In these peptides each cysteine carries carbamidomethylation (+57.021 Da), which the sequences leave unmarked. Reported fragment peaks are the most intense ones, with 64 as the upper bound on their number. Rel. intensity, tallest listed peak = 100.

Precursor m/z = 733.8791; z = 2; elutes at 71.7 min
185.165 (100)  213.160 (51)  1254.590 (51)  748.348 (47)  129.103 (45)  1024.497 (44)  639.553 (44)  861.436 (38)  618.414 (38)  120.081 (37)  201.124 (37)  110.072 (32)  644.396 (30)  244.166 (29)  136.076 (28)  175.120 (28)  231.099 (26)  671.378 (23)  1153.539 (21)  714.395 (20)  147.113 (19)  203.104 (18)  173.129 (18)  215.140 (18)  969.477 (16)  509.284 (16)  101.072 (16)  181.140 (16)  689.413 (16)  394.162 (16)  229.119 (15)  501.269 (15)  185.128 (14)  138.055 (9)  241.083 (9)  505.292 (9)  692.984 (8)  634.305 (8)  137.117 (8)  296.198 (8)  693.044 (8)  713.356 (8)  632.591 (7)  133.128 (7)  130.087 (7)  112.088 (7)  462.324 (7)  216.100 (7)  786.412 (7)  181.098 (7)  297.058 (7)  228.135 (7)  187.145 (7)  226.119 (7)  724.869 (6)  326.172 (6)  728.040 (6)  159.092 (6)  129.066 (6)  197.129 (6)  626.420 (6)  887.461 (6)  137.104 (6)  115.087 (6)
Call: VITEYLNAQ(+0.98)ESAK (prob. 95%) / VITEYLN(+0.98)AQESAK (prob. 5%)
PTMs: deamidation on Q9; Calculated monoisotopic mass: 1465.7300 Da; Precursor error: +9.3 ppm; Explained intensity: 44%; Backbone bonds with an ion: 7 of 12; Protein's organism: Homo sapiens; Neutral mass: 1465.744 Da; Order not shown by the fragments: V1-I2, A8-A12
Matched peaks (first sequence):
* 147.113 = y1
* 634.305 = y6
* 748.348 = y7
* 861.436 = y8
* 1024.497 = y9
* 1153.539 = y10
* 1254.590 = y11
* 213.160 = b2
* 129.103 = y1-H2O
* 130.087 = y1-NH3
* 201.124 = y2-NH3
* 296.198 = b3-H2O
* 887.461 = b8-NH3
* 185.165 = a2
* 724.869 = parent-H2O^2
* 394.162 = TEY internal
* 136.076 = imm Y

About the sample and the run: Sampled organism(s): Homo sapiens. The sample: strain: SH-SY5Y; material: cells; genotype: tetracycline-inducible TrkA expression, induced; treatment: NGF, unstimulated control (SILAC mix); method: Q Exactive, triple SILAC labelling; extract: TrkA interactome pull-down; silac time points: 0, 5, 10 min. Proteins were proteolysed with trypsin. Peptides were fragmented with HCD.